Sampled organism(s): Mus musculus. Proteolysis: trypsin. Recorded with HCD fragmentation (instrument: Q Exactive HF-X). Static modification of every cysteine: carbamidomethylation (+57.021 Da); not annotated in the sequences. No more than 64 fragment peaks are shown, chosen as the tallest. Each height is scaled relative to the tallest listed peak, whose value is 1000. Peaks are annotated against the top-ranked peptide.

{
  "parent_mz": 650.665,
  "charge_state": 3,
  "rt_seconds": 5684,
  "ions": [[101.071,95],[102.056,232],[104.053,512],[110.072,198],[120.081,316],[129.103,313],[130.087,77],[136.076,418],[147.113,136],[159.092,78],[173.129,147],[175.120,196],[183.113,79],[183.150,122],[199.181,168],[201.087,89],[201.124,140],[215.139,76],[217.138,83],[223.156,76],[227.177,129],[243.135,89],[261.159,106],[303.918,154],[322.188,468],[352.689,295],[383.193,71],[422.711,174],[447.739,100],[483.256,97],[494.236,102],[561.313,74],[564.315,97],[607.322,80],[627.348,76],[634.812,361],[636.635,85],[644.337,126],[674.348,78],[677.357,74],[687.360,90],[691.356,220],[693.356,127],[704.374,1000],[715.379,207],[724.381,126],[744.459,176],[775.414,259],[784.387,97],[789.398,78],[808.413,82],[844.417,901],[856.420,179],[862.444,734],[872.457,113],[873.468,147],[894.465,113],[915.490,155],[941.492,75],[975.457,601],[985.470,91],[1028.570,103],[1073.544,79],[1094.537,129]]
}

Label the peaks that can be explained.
{"175.120": "y1 +R", "322.188": "y2 +F", "494.236": "y4 +GD", "607.322": "y5 +L", "704.374": "y6 +P", "352.689": "y6 2+", "775.414": "y7 +A", "862.444": "y8 +S", "644.337": "b6", "715.379": "b7 +A", "844.417": "b8 +E", "422.711": "b8 2+", "975.457": "b9 +M", "173.129": "IS-CO internal", "183.113": "IS-H2O internal", "201.087": "AE internal", "201.124": "IS internal", "215.139": "LT internal", "383.193": "PLGD internal", "102.056": "immonium E", "104.053": "immonium M", "120.081": "immonium F"}

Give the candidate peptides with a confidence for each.
SRADLTAEMISAPLGDFR
Confidence: firm
Also possible: nothing close

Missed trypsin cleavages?
1 missed: after R2.

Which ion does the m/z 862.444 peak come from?
It is y8 at m/z 862.444: the last 8 residues (SAPLGDFR), charge 1+.

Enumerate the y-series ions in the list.
y1, y2, y4, y5, y6, y7 and y8.

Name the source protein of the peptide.
Cdc42 effector protein 4 (Cdc42ep4, Q9JM96), residues 18 to 35.